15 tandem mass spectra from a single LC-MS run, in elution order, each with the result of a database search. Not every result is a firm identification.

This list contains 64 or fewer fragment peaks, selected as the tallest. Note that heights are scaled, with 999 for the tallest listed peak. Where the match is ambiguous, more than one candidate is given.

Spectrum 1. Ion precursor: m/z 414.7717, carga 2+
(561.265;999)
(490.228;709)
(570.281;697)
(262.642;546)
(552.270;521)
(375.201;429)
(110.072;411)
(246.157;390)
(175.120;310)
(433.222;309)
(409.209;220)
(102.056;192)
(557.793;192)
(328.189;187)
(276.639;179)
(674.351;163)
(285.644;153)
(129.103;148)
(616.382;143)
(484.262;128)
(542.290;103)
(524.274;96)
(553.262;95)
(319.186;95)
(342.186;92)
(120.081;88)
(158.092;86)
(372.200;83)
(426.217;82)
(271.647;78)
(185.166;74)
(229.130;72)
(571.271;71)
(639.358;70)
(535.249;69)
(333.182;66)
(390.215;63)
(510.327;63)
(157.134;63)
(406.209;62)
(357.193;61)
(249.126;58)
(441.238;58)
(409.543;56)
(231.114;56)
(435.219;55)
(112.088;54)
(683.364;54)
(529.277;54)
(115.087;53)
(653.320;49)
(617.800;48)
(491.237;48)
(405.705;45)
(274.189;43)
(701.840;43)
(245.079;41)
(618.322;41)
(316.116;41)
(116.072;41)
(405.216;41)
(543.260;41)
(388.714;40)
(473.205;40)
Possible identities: {"VIDKVVR": "possible, 40%"}
Assignments:
y1+ 175.120
y2+ 274.189
y5+ 616.382
b3+ 328.189
y1-NH3+ 158.092
a2+ 185.166
imm. R-NH3 112.088

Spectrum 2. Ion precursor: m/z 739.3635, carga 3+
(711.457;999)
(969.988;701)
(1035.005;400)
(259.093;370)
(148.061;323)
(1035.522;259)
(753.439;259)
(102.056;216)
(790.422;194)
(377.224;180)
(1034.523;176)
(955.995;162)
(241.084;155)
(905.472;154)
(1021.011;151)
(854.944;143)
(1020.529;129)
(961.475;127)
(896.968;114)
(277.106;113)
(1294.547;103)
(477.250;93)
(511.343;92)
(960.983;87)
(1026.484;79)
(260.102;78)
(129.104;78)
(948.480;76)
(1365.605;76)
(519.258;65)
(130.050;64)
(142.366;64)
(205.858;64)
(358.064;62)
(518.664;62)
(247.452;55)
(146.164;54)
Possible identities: {"LRQLNQPAGTSARADETEEE at M+1": "probable, 90%"}
Mods: none; Formula: C89H147N29O37; Explained intensity: 53%; Protein: AMP-dependent synthetase/ligase (DEACI_1603, A0A8S0W2X9)
Assignments:
y1+ 148.061
y2+ 277.106
y12+ 1294.547
y13+ 1365.605
b4+ 511.343
b6+ 753.439
b6++ 377.224
b15++ 790.422
b16++ 854.944
b17++ 905.472
b18++ 969.988
b19++ 1034.523
y1-H2O+ 130.050
y2-H2O+ 259.093
b17-NH3++ 896.968
b18-H2O++ 960.983
b18-NH3++ 961.475
imm. E 102.056

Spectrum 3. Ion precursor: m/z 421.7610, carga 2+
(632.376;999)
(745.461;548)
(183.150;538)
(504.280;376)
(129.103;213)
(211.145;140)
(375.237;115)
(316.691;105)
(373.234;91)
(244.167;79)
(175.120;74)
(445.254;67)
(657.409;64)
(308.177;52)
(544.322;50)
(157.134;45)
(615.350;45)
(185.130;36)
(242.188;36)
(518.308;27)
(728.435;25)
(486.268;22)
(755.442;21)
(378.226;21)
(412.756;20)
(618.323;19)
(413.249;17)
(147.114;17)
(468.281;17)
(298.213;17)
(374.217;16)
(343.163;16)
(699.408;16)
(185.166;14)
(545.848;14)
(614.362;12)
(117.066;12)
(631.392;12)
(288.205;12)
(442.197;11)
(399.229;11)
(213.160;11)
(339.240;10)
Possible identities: {"PLKESIR": "confident, 99%"}
Mods: none; Formula: C37H67N11O11; Explained intensity: 80%; Protein: ATP synthase subunit beta (atpD, A0A8S0XAE2); Termini: one end was not made by the enzyme
Assignments:
y1+ 175.120
y2+ 288.205
y3+ 375.237
y4+ 504.280
y5+ 632.376
y5++ 316.691
y6+ 745.461
y6++ 373.234
b2+ 211.145
b3+ 339.240
b4+ 468.281
y4-H2O+ 486.268
y5-H2O+ 614.362
y5-NH3+ 615.350
y5-NH3++ 308.177
y6-NH3+ 728.435
a2+ 183.150
prec-H2O++ 412.756
prec-NH3++ 413.249
internal LK 242.188

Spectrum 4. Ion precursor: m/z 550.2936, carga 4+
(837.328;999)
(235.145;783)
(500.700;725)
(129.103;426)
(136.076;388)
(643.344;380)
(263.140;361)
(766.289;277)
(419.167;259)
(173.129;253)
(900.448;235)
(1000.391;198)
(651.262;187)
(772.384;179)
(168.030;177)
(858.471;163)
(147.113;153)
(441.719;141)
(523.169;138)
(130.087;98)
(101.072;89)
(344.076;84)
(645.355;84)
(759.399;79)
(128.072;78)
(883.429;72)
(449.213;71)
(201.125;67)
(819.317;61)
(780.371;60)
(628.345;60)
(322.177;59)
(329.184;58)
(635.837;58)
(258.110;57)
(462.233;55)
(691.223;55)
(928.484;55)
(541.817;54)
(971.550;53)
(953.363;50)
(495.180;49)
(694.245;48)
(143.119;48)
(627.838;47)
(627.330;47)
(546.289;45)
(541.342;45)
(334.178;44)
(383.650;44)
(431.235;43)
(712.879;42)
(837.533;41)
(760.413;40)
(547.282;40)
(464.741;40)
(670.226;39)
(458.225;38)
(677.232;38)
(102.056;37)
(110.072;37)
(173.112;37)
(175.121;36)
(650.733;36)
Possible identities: {"KLALDVADNKSDPGEAT[-18.0106]TAATK": "unlikely, 10%", "KLALDVADNKSDPGEATT[-18.0106]AATK": "unlikely, 10%", "KLALDVADNKSDPGEATTAAT[-18.0106]K": "unlikely, 10%"}
Assignments (best match):
y1+ 147.113
y7+ 645.355
y10+ 928.484
y10++ 464.741
y14+++ 458.225
b5+ 541.342
b12++ 635.837
b14++ 712.879
b19+++ 627.330
y1-H2O+ 129.103
y1-NH3+ 130.087
imm. E 102.056

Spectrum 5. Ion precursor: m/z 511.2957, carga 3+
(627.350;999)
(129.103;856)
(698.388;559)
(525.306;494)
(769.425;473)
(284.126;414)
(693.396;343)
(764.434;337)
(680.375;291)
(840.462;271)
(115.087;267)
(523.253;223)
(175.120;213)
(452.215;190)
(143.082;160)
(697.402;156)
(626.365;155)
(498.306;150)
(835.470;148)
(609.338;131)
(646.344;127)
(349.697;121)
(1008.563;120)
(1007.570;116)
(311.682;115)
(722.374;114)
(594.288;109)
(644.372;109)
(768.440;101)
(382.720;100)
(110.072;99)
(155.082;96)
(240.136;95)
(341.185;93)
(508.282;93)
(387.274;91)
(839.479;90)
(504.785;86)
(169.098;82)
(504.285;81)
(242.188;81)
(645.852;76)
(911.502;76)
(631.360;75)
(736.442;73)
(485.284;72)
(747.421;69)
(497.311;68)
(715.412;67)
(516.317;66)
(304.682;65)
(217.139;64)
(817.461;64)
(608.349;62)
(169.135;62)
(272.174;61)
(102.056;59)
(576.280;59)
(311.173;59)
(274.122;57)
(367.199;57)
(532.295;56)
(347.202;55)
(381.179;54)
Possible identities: unidentified

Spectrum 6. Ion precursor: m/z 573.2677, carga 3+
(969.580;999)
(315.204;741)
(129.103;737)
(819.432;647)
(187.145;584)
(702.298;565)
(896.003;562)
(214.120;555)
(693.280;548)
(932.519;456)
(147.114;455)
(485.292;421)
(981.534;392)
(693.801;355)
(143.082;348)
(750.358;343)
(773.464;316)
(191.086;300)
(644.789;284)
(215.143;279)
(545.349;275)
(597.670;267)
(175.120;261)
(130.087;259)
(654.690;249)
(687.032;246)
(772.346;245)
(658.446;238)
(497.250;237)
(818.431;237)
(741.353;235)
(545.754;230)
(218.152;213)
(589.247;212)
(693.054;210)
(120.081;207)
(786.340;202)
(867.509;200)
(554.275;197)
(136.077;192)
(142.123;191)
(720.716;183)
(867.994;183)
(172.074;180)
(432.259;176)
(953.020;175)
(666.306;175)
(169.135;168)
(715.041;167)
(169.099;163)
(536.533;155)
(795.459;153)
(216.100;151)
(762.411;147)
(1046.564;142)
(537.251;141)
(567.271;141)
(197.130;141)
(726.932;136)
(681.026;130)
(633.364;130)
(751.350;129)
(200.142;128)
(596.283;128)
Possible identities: {"SMEQIYEGAIKDPAK and a calcium ion in place of two protons (+37.947 Da), position not fixed by the fragments": "unlikely, 30%"}
Assignments:
y1+ 147.114
y2+ 218.152
y3+ 315.204
y13++ 750.358
b11++ 644.789
b12++ 702.298
b14++ 786.340
y1-H2O+ 129.103
y1-NH3+ 130.087
y2-H2O+ 200.142
y13-H2O++ 741.353
a2+ 191.086
imm. Y 136.077

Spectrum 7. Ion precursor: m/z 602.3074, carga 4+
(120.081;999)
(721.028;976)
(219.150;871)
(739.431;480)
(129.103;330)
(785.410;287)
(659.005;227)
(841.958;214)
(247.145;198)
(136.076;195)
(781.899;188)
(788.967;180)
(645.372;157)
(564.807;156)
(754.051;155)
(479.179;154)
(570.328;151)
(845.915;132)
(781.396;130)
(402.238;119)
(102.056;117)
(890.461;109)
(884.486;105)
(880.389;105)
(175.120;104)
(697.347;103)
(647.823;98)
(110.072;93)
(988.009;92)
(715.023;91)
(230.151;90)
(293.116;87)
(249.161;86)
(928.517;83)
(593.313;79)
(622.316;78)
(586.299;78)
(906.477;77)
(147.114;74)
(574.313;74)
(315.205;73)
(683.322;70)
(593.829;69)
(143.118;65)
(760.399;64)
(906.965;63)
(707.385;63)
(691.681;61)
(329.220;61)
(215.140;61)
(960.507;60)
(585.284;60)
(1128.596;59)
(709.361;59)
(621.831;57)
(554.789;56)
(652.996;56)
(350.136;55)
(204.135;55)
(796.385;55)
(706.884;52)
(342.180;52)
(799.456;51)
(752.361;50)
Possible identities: {"GHQVEAEELGLNPASLDPSSARK at M+1": "possible, 50%", "GHQVEAEELGLN[+0.9840]PASLDPSSARK": "unlikely, 35%", "GHQ[+0.9840]VEAEELGLNPASLDPSSARK": "unlikely, 5%"}
Protein: 3-isopropylmalate dehydratase (DEACI_0558, A0A8S0XX40)
Assignments (best match):
y1+ 147.114
y6+ 645.372
y7+ 760.399
y9+ 960.507
y11+ 1128.596
y11++ 564.807
y12++ 621.831
y14++ 706.884
b8+ 880.389
y1-H2O+ 129.103
imm. E 102.056
imm. H 110.072
y14++ iso1 707.385

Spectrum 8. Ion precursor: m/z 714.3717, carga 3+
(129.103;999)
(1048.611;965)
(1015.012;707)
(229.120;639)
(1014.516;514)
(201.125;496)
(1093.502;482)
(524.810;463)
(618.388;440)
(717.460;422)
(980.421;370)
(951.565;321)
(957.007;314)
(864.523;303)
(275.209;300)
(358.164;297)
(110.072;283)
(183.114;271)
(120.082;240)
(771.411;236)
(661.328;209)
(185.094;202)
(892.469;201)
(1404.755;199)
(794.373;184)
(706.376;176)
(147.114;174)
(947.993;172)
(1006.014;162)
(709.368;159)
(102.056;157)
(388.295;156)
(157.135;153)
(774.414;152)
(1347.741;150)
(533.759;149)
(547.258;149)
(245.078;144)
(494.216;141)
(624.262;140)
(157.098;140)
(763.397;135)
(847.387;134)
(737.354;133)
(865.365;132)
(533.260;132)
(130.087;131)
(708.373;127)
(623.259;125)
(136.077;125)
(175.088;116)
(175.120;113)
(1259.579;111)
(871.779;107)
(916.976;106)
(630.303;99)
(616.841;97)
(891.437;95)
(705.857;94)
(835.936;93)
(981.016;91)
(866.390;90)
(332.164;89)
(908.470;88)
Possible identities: {"LDELEHGPW[+15.9949]PSFVTEIKK": "likely, 75%"}
Assignments:
y1+ 147.114
y2+ 275.209
y3+ 388.295
y5+ 618.388
y6+ 717.460
y7+ 864.523
y8+ 951.565
y9+ 1048.611
y9++ 524.810
y11+ 1347.741
y12+ 1404.755
y13++ 771.411
y14++ 835.936
y15++ 892.469
y16++ 957.007
y17++ 1014.516
b2+ 229.120
b3+ 358.164
b6+ 737.354
b7+ 794.373
b8+ 891.437
b9+ 1093.502
b9++ 547.258
y1-H2O+ 129.103
y1-NH3+ 130.087
y10-H2O++ 616.841
y16-H2O++ 947.993
b11-H2O+ 1259.579
a2+ 201.125
prec-H2O+++ 708.373
internal PS-CO 157.098
internal PS 185.094
internal DE 245.078
internal PSF 332.164
internal HGPW[+15.9949] 494.216
internal PSFVTE 661.328
imm. E 102.056
imm. H 110.072
imm. F 120.082
y17++ iso1 1015.012

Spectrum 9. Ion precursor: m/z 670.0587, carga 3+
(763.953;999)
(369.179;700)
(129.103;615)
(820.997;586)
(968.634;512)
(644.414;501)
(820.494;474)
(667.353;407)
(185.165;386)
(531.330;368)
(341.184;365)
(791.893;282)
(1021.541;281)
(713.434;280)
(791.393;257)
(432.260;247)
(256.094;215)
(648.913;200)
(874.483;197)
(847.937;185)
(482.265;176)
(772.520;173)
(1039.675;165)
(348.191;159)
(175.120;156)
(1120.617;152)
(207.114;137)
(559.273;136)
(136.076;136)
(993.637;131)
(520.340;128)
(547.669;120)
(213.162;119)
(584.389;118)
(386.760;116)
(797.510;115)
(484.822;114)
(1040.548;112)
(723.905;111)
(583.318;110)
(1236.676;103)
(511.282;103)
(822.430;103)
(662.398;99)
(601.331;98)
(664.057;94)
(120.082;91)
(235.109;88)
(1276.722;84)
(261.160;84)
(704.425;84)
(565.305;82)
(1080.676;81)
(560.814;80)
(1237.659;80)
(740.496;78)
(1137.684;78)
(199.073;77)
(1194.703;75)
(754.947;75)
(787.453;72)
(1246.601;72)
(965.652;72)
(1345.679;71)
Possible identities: {"TN[-17.0265]GLLTEEKAPVKLVTVGR": "likely, 70%"}
Assignments:
y1+ 175.120
y4+ 432.260
y5+ 531.330
y6+ 644.414
y7+ 772.520
y7++ 386.760
y9+ 968.634
y9++ 484.822
y10+ 1039.675
y10++ 520.340
y11++ 584.389
y12++ 648.913
y13++ 713.434
y14++ 763.953
y15++ 820.494
b2+ 199.073
b3+ 256.094
b4+ 369.179
b5+ 482.265
b6+ 583.318
b10+ 1040.548
b12+ 1236.676
y13-H2O++ 704.425
y14-H2O++ 754.947
b6-H2O+ 565.305
a4+ 341.184
prec-H2O+++ 664.057
internal LV-CO 185.165
internal LV 213.162
y15++ iso1 820.997

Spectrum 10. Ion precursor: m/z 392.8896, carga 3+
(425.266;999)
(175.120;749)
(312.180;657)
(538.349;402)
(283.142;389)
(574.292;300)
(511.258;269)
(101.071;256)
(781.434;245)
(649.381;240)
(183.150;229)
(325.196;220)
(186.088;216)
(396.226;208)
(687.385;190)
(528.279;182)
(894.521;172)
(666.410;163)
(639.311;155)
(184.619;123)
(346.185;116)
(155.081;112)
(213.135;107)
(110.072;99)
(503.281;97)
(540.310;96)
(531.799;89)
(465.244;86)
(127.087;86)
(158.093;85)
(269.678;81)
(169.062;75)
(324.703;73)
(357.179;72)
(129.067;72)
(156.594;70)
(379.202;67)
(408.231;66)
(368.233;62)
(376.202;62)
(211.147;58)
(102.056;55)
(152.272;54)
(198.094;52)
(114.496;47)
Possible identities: {"PGQLDQLLHR": "confident, 99%"}
Mods: none; Formula: C51H85N17O15; Explained intensity: 79%; Protein: Pyruvate, phosphate dikinase (DEACI_1288, A0A8S0X7P4); Termini: one end was not made by the enzyme
Assignments:
y1+ 175.120
y2+ 312.180
y2++ 156.594
y3+ 425.266
y3++ 213.135
y4+ 538.349
y4++ 269.678
y5+ 666.410
y6+ 781.434
y7+ 894.521
y9++ 540.310
b2+ 155.081
b3+ 283.142
b4+ 396.226
b5+ 511.258
b6+ 639.311
y1-NH3+ 158.093
y3-NH3+ 408.231
y5-NH3+ 649.381
y5-NH3++ 325.196
y8-NH3++ 503.281
y9-NH3++ 531.799
b4-NH3+ 379.202
a2+ 127.087
a4+ 368.233
internal GQ 186.088
internal QLD 357.179
imm. Q 101.071
imm. H 110.072

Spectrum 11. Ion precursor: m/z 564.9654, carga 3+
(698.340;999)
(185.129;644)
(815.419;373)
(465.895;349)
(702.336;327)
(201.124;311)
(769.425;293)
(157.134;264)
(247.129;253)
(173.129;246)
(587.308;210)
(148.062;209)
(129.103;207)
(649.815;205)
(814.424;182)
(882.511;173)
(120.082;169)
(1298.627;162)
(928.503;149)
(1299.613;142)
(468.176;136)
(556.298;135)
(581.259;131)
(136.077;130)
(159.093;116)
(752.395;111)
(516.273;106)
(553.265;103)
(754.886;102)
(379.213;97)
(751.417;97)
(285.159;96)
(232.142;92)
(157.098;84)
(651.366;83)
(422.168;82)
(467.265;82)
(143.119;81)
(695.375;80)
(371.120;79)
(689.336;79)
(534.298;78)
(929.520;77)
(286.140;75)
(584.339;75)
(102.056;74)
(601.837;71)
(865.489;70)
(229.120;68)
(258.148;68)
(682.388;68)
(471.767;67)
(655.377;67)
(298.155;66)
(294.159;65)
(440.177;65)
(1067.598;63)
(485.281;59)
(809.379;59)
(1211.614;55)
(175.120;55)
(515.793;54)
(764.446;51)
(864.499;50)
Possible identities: {"IAIPSN[-17.0265]GELLDAHFGR": "likely, 70%"}
Assignments:
y1+ 175.120
y2+ 232.142
y3+ 379.213
y4+ 516.273
y5+ 587.308
y5++ 294.159
y6+ 702.336
y7+ 815.419
y8+ 928.503
y12+ 1298.627
y12++ 649.815
y13++ 698.340
y13+++ 465.895
y14++ 754.886
b2+ 185.129
y13-H2O++ 689.336
a2+ 157.134
internal LD-CO 201.124
internal LD 229.120
internal SN[-17.0265]GE 371.120
internal PSN[-17.0265]GE 468.176
internal PSN[-17.0265]GEL 581.259
imm. E 102.056
imm. F 120.082

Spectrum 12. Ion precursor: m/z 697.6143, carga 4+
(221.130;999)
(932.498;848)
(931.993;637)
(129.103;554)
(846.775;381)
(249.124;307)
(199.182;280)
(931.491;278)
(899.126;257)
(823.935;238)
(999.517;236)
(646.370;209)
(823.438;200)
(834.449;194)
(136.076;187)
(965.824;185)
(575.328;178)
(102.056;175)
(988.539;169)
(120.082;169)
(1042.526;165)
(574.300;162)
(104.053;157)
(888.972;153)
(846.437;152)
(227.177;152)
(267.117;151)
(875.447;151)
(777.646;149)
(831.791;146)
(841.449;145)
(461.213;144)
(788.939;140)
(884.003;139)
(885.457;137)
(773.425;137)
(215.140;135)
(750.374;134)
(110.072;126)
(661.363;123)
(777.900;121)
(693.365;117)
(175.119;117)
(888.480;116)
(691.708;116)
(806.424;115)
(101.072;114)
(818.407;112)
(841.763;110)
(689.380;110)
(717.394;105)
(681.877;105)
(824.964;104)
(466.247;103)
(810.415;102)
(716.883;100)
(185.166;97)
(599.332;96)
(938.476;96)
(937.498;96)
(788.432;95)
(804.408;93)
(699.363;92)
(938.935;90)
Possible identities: {"TFAELEHDAKVIKENEPGMAGIVMR at M+2": "probable, 85%"}
Mods: none; Formula: C121H197N33O38S2; Explained intensity: 37%; Protein: Family 1 extracellular solute-binding protein (DEACI_1562, A0A8S0W7L6)
Assignments:
y1+ 175.119
y5+ 575.328
y6+ 646.370
y9+ 931.491
y9++ 466.247
y23+++ 846.437
b2+ 249.124
b14++ 806.424
y10-H2O+ 1042.526
a2+ 221.130
imm. E 102.056
imm. M 104.053
imm. H 110.072
imm. F 120.082
y23+++ iso1 846.775
y9+ iso1 932.498

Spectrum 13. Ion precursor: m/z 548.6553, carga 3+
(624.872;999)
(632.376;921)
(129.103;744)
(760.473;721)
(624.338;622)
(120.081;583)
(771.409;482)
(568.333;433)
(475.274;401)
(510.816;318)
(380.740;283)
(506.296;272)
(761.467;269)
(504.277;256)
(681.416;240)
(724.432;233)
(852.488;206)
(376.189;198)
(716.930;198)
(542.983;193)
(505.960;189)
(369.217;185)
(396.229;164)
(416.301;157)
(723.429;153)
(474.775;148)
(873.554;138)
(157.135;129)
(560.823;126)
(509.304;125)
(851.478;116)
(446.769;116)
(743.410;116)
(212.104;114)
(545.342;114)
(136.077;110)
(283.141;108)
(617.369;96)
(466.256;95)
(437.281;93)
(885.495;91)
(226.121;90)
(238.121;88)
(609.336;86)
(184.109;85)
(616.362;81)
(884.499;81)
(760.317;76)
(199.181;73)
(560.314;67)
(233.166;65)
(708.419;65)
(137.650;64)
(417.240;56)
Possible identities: {"QT[-18.0106]AILDFIKSEIRK": "probable, 85%"}
Mods: dehydration on T2; Formula: C75H126N20O21; Explained intensity: 68%; Protein: LexA repressor (lexA, A0A8S0WPI3)
Assignments:
y3+ 416.301
y4+ 545.342
y5+ 632.376
y6+ 760.473
y6++ 380.740
y7+ 873.554
y7++ 437.281
y8++ 510.816
y9++ 568.333
y10++ 624.872
y11++ 681.416
y12++ 716.930
b2+ 212.104
b3+ 283.141
b4+ 396.229
b6+ 624.338
b7+ 771.409
b8+ 884.499
y1-H2O+ 129.103
y10-NH3++ 616.362
y12-NH3++ 708.419
a2+ 184.109
a7+ 743.410
prec-NH3+++ 542.983
internal LDF 376.189
imm. F 120.081
b8+ iso1 885.495

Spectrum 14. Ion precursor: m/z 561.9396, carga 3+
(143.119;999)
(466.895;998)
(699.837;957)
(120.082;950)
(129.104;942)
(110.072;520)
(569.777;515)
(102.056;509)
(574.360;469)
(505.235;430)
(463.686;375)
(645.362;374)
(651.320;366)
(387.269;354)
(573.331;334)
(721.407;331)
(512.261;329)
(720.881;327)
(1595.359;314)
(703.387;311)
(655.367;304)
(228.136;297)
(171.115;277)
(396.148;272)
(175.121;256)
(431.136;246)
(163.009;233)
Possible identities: {"GLDPYDINIEELVR and a potassium ion in place of a proton (+37.956 Da), position not fixed by the fragments": "probable, 90%"}
Protein: YvlB/LiaX N-terminal domain-containing protein (DEACI_0703, A0A8S0WLK9)
Assignments:
y1+ 175.121
y3+ 387.269
y5+ 645.362
y9++ 569.777
y10++ 651.320
y11++ 699.837
y11+++ 466.895
b2+ 171.115
a2+ 143.119
imm. E 102.056

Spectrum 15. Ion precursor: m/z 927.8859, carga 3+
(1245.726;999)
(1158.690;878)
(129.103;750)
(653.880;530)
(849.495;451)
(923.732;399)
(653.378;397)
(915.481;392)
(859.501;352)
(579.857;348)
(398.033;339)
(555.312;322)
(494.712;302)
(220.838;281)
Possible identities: {"ANVIKPMNQILTLVSPVISTPLYLR at M+1": "possible, 60%"}
Assignments:
y7+ 849.495
y10+ 1158.690
y10++ 579.857
y11+ 1245.726
b10++ 555.312
b12-H2O++ 653.378
b12-H2O++ iso1 653.880

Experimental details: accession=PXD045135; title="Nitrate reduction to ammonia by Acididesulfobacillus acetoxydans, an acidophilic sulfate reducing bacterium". Species sampled: Acididesulfobacillus acetoxydans. Recorded for this sample: strain: DSM 29876; material: cells; medium: anoxic basal medium with glycerol and yeast extract; time: mid-exponential phase; treatment: sulfate as electron acceptor (20 mM sulfate). The proteins were cleaved with trypsin. The instrument was Orbitrap Exploris 480, and the fragmentation method was HCD.